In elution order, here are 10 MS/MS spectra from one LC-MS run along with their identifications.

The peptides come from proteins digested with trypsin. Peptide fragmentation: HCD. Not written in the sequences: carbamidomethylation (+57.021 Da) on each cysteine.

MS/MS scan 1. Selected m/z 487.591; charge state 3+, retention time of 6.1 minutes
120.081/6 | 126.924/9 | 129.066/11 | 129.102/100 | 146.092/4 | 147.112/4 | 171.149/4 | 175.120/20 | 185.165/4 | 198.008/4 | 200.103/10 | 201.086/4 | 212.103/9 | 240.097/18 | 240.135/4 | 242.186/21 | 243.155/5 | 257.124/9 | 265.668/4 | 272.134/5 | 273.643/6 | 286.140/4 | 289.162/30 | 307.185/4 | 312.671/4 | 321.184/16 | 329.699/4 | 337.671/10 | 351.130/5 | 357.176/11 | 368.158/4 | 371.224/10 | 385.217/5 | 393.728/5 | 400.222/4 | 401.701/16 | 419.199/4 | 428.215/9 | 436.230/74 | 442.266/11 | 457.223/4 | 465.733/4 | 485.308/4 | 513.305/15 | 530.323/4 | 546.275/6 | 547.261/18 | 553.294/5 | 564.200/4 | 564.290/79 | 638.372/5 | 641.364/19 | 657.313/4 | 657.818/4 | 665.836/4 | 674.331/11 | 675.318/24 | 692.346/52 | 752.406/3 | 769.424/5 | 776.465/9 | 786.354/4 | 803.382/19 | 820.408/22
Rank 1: LKEAAQQQQFNR - 99%
Mods: none
Measured neutral mass: 1459.751 Da
Stretches of unproven order: none
Peak assignments: {"y4": 564.290, "y3": 436.230, "y5": 692.346, "y2": 289.162, "y5-NH3": 675.318, "y6": 820.408, "b2": 242.186, "y1": 175.120, "b6": 641.364, "y6-NH3": 803.382, "y4-NH3": 547.261, "b6(2+)": 321.184, "b5": 513.305, "b4": 442.266, "y11(2+)": 674.331, "b3": 371.224, "internal AQ": 200.103, "internal QQ": 257.124, "immonium F": 120.081, "y4-H2O": 546.275, "b7(2+)": 385.217, "y2-NH3": 272.134, "b7": 769.424, "y11-NH3(2+)": 665.836, "internal EA": 201.086, "y3-NH3": 419.199, "internal KEAA": 400.222, "a5": 485.308, "b6-NH3(2+)": 312.671, "b7-NH3": 752.406}

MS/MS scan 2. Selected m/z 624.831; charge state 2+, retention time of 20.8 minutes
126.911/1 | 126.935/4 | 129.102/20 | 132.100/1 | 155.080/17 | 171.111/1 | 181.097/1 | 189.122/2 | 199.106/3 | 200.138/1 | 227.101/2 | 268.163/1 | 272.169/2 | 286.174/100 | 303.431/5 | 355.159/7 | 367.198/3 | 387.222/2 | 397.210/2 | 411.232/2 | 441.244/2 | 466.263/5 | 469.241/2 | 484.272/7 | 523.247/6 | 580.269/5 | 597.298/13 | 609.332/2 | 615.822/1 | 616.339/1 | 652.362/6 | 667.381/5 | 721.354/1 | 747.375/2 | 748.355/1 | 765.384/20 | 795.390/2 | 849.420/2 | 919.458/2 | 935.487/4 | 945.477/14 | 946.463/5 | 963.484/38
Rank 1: GGKPEQPAPTPGL - 99%
Mods: none
Measured neutral mass: 1247.647 Da
Stretches of unproven order: G1-E5, P7-A8
Peak assignments: {"y3": 286.174, "b10": 963.484, "b8": 765.384, "internal PG": 155.080, "b10-H2O": 945.477, "b6": 597.298, "internal PEQ": 355.159, "y5": 484.272, "y7": 652.362, "internal PEQPA": 523.247, "b10-NH3": 946.463, "y5-H2O": 466.263, "b6-NH3": 580.269, "a10": 935.487, "internal PAPT": 367.198, "internal PT": 199.106, "internal PE": 227.101, "y4": 387.222, "a5": 441.244, "b5": 469.241, "y2": 189.122, "b8-H2O": 747.375, "b8-NH3": 748.355, "precursor-H2O(2+)": 615.822, "y2-H2O": 171.111, "internal PT-H2O": 181.097, "y3-H2O": 268.163, "y1": 132.100}

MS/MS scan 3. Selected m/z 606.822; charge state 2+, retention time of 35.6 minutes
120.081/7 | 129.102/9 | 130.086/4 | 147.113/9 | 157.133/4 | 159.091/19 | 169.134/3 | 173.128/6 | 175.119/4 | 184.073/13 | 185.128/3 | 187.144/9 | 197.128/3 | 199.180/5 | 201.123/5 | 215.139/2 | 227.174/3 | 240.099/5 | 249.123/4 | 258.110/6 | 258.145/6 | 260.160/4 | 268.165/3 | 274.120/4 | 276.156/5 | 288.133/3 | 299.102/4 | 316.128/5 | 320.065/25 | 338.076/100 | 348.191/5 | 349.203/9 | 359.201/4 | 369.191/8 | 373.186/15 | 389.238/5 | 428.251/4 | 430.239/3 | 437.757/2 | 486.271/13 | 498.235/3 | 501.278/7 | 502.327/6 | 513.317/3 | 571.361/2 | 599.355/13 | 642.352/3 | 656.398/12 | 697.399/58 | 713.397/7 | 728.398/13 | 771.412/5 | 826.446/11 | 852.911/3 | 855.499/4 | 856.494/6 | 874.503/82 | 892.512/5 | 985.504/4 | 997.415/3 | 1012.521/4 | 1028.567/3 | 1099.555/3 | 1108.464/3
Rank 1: LSWEPVAAPSR - 99%
Mods: none
Measured neutral mass: 1211.629 Da
Stretches of unproven order: P5-V6, P9-S10
Peak assignments: {"y7": 697.399, "immonium W": 159.091, "y8": 826.446, "y7(2+)": 349.203, "b3-H2O": 369.191, "y5": 501.278, "a2": 173.128, "b2": 201.123, "y9": 1012.521, "y1": 175.119, "y3": 359.201, "b4-H2O": 498.235, "y4": 430.239, "internal PVA": 268.165, "y10": 1099.555}

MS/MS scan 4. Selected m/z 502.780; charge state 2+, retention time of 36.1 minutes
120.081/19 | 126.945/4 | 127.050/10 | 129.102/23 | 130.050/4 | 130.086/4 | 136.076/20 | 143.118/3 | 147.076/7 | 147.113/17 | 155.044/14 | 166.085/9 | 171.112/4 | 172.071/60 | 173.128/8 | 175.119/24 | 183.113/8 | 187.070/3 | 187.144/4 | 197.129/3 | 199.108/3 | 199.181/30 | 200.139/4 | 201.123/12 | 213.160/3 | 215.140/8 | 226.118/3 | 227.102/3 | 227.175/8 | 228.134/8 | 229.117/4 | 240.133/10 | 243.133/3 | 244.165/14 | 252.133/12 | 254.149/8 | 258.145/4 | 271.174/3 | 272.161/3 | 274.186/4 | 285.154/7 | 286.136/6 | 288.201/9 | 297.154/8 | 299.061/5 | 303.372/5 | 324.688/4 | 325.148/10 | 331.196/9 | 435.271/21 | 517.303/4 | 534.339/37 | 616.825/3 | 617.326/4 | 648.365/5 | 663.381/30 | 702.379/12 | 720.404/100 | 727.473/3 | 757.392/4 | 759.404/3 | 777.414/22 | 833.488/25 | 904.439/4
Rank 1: GNLGEVFIR - 99%
Mods: none
Measured neutral mass: 1003.545 Da
Stretches of unproven order: G1-N2
Peak assignments: {"y6": 720.404, "b2": 172.071, "y4": 534.339, "y5": 663.381, "y7": 833.488, "y1": 175.119, "y3": 435.271, "immonium F": 120.081, "b2-NH3": 155.044, "internal EV-CO": 201.123, "b4-NH3": 325.148, "y2": 288.201, "internal NL": 228.134, "b3": 285.154, "internal LG": 171.112, "internal NL-CO": 200.139, "internal EV": 229.117, "y2-NH3": 271.174, "internal GE": 187.070, "internal LG-CO": 143.118}

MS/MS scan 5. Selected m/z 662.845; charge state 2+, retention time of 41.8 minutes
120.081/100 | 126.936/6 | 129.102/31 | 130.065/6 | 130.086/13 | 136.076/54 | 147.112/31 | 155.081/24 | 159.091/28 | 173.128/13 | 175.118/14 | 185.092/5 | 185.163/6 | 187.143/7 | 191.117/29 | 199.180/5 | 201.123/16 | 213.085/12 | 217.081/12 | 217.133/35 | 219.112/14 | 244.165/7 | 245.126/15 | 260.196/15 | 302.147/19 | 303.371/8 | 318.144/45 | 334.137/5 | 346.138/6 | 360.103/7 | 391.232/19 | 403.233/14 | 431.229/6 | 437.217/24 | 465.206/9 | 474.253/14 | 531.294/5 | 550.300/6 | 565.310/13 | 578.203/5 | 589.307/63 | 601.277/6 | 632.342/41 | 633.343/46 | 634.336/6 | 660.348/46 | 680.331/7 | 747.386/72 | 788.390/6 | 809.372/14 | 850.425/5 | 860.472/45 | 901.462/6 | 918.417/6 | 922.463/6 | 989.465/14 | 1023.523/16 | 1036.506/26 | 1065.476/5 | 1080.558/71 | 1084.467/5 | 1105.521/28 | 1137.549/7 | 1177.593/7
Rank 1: FPGYISPSSEIK - 99%
Mods: none
Measured neutral mass: 1323.675 Da
Stretches of unproven order: P7-E10
Peak assignments: {"immonium F": 120.081, "y7": 747.386, "y10": 1080.558, "y11(2+)": 589.307, "immonium Y": 136.076, "y6": 660.348, "internal PGY": 318.144, "y8": 860.472, "a2": 217.133, "y1-H2O": 129.102, "y1": 147.112, "internal PG": 155.081, "a4": 437.217, "b3": 302.147, "internal IS": 201.123, "y9": 1023.523, "y2": 260.196, "b2": 245.126, "internal IS-CO": 173.128, "y1-NH3": 130.086, "internal SE": 217.081, "b4": 465.206, "y11": 1177.593, "b9-H2O": 918.417, "b10": 1065.476, "internal SP": 185.092}

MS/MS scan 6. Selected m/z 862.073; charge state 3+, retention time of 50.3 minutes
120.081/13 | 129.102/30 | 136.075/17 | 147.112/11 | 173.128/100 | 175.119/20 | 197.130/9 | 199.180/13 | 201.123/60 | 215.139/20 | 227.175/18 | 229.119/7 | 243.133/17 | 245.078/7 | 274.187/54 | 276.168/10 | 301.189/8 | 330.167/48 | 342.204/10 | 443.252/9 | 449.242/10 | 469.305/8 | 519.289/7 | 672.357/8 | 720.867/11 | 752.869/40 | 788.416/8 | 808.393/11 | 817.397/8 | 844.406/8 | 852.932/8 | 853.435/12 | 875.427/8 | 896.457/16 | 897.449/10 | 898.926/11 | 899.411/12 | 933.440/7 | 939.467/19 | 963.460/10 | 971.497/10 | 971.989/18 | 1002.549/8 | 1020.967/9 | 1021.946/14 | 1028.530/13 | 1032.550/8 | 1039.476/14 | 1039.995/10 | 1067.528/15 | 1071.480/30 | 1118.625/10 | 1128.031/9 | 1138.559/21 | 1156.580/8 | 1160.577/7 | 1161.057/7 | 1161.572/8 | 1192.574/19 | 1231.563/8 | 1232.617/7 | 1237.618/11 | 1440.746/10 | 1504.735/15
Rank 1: TVEITDEYEPM[Oxidation]EEGLDKVTDVR - 99%
Mods: oxidation on M11
Measured neutral mass: 2583.197 Da
Stretches of unproven order: T1-V2, P10-E13, G14-D20
Peak assignments: {"a2": 173.128, "b2": 201.123, "y2": 274.187, "b3": 330.167, "y13(2+)": 752.869, "y18(2+)": 1071.480, "internal IT": 215.139, "y1": 175.119, "immonium Y": 136.075, "internal EI": 243.133, "y13": 1504.735, "b18-NH3(2+)": 1039.476, "y14-H2O(2+)": 808.393, "y15(2+)": 898.926, "y16(2+)": 963.460, "y13-CH4SO": 1440.746, "internal VEI": 342.204, "b4": 443.252, "internal IT-H2O": 197.130, "y19(2+)": 1128.031, "y17(2+)": 1020.967, "y14(2+)": 817.397, "y9": 1002.549, "internal DE": 245.078, "internal VE": 229.119}

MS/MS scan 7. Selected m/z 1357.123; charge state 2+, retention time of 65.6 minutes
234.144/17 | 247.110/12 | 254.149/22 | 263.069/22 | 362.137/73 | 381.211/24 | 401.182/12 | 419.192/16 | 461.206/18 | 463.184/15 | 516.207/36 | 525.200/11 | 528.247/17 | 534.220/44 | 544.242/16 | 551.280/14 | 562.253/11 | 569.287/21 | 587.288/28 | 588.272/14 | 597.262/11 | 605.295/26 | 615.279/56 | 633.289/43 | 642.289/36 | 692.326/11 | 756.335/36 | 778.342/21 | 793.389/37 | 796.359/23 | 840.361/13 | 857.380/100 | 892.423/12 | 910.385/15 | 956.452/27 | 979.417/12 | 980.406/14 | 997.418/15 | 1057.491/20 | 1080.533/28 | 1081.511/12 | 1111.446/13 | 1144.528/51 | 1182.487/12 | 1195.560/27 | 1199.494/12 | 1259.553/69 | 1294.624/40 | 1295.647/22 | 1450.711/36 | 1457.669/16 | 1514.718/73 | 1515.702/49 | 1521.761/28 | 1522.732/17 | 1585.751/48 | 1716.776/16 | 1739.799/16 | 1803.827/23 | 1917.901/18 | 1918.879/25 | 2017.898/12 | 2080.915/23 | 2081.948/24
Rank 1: ATVM[Oxidation]DVYNSMAGVVDSTVTNNM[Oxidation]FSK - 90%
Mods: oxidation on M4 and oxidation on M22
Measured neutral mass: 2712.231 Da
Stretches of unproven order: A1-M4, S24-K25
Peak assignments: {"y7": 857.380, "internal VM[Oxidation]D": 362.137, "y14": 1514.718, "y11": 1259.553, "b6-H2O": 615.279, "y10": 1144.528, "y15": 1585.751, "b5": 534.220, "b6": 633.289, "y12-CH4SO": 1294.624, "y15(2+)": 793.389, "y6": 756.335, "y14-CH4SO": 1450.711, "b5-H2O": 516.207, "y5": 642.289, "y10-CH4SO": 1080.533, "y11-CH4SO": 1195.560, "y8": 956.452, "a6": 605.295, "y3": 381.211, "b7": 796.359, "y19": 2080.915, "y17": 1803.827, "internal M[Oxidation]D": 263.069, "b3-H2O": 254.149, "b6-CH4SO": 569.287, "b7-H2O": 778.342, "y9": 1057.491, "internal VM[Oxidation]DV": 461.206, "y18": 1917.901, "y4": 528.247, "y2": 234.144, "y16": 1716.776, "y13": 1457.669, "b4": 419.192, "b8": 910.385, "internal TVM[Oxidation]D": 463.184, "b9": 997.418, "b9-NH3": 980.406, "b10-NH3": 1111.446, "y7-NH3": 840.361, "internal VM[Oxidation]": 247.110, "b11-NH3": 1182.487, "y20-H2O(2+)": 1081.511, "b4-H2O": 401.182, "b9-H2O": 979.417, "b11": 1199.494, "internal M[Oxidation]DVY": 525.200}

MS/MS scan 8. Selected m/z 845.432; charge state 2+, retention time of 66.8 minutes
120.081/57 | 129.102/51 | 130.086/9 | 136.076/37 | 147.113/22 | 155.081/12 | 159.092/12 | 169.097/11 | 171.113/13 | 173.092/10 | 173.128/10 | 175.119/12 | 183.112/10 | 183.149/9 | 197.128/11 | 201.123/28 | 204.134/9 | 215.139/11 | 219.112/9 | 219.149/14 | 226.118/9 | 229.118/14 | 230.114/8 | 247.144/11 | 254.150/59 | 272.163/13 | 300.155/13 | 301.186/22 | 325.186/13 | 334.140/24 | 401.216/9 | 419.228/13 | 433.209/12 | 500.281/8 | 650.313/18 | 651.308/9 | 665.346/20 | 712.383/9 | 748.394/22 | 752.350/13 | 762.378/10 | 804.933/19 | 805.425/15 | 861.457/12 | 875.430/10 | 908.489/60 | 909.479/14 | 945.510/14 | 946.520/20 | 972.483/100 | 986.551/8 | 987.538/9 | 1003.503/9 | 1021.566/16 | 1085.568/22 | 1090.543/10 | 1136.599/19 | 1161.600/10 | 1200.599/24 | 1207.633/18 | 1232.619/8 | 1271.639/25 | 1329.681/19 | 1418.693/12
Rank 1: ATVFADLPTGM[Oxidation]FYLK - 99%
Mods: oxidation on M11
Measured neutral mass: 1688.849 Da
Stretches of unproven order: A1-T2, T9-L14
Peak assignments: {"y8": 972.483, "y8-CH4SO": 908.489, "b3-H2O": 254.150, "immonium F": 120.081, "y1-H2O": 129.102, "immonium Y": 136.076, "y11": 1271.639, "internal FAD": 334.140, "y10": 1200.599, "y9": 1085.568, "y1": 147.113, "y10-CH4SO": 1136.599, "y11-CH4SO": 1207.633, "y9-CH4SO": 1021.566, "internal ADL": 300.155, "b4": 419.228, "b3": 272.163, "y12": 1418.693, "internal VFAD": 433.209, "b2-H2O": 155.081, "b2": 173.092, "y7": 875.430, "y1-NH3": 130.086, "b4-H2O": 401.216}

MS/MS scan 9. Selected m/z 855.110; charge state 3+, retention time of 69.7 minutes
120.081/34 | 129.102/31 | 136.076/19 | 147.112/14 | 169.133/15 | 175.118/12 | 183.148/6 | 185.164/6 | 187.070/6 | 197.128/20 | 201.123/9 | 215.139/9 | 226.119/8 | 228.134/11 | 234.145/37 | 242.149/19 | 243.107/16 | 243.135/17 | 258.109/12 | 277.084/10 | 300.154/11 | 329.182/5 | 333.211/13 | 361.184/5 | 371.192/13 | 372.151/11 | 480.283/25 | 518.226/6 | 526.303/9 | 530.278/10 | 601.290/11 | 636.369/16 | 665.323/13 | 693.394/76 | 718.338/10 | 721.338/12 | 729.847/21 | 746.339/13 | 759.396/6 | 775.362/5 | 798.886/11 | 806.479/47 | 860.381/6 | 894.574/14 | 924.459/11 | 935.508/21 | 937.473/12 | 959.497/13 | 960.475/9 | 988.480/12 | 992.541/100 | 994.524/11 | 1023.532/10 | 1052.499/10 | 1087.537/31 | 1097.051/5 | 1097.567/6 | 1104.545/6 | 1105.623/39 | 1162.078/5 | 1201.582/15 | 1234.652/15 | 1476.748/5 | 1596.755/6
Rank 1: GAIEM[Oxidation]EVNKVNQELGEIGGVFVSK - 99%
Mods: oxidation on M5
Measured neutral mass: 2562.308 Da
Stretches of unproven order: G1-I3, E6-V7, G19-V20
Peak assignments: {"y10": 992.541, "y7": 693.394, "y8": 806.479, "y11": 1105.623, "y2": 234.145, "immonium F": 120.081, "y1-H2O": 129.102, "b10": 1087.537, "y4": 480.283, "y9": 935.508, "b13(2+)": 729.847, "b3": 242.149, "internal IE": 243.135, "internal NQ": 243.107, "y6": 636.369, "y12": 1234.652, "b11": 1201.582, "y1": 147.112, "y3": 333.211, "b12(2+)": 665.323, "b7": 746.339, "b4": 371.192, "b13-NH3(2+)": 721.338, "internal QE": 258.109, "b9": 988.480, "b11(2+)": 601.290, "internal NQE": 372.151, "internal ELG": 300.154, "internal IGG": 228.134, "y19(2+)": 1023.532, "a7": 718.338, "internal EM[Oxidation]": 277.084, "a9": 960.475, "internal IE-CO": 215.139, "b8": 860.381, "internal GE": 187.070, "b5": 518.226, "y20(2+)": 1097.051, "y14": 1476.748, "internal GGVF": 361.184}

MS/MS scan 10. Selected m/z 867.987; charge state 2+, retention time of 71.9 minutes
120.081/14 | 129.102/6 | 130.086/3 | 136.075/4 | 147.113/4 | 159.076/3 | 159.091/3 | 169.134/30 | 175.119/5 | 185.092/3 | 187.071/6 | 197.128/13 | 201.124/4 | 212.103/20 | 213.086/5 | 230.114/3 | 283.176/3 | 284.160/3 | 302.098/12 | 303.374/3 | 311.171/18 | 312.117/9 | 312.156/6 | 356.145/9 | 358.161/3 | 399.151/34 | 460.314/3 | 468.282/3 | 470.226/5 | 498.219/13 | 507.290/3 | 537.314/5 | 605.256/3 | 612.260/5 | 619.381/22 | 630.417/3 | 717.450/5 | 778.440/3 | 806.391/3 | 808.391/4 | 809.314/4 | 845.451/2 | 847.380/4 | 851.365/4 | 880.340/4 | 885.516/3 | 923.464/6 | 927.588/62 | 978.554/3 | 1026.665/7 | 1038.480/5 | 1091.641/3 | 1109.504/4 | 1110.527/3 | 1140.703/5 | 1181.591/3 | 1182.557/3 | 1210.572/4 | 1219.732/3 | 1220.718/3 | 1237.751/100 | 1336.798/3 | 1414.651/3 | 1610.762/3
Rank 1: DADPVPNVPLSGLSILK - 99%
Mods: none
Measured neutral mass: 1733.959 Da
Stretches of unproven order: D1-A2, P9-L10, G12-L13, S14-L16
Peak assignments: {"y12": 1237.751, "y9": 927.588, "b4": 399.151, "internal PV-CO": 169.134, "y12(2+)": 619.381, "internal PN": 212.103, "internal VPN": 311.171, "internal PV": 197.128, "b5": 498.219, "b3": 302.098, "y10": 1026.665, "y1-H2O": 129.102, "internal DPV": 312.156, "b2": 187.071, "a5": 470.226, "internal DP": 213.086, "y11": 1140.703, "y7": 717.450, "y1": 147.113, "internal LS": 201.124, "b8": 808.391, "internal PVPNV": 507.290, "y6": 630.417, "internal PLSGL": 468.282, "y12-H2O": 1219.732, "y12-NH3": 1220.718, "y1-NH3": 130.086, "a2": 159.076, "internal DP-CO": 185.092, "y4": 460.314}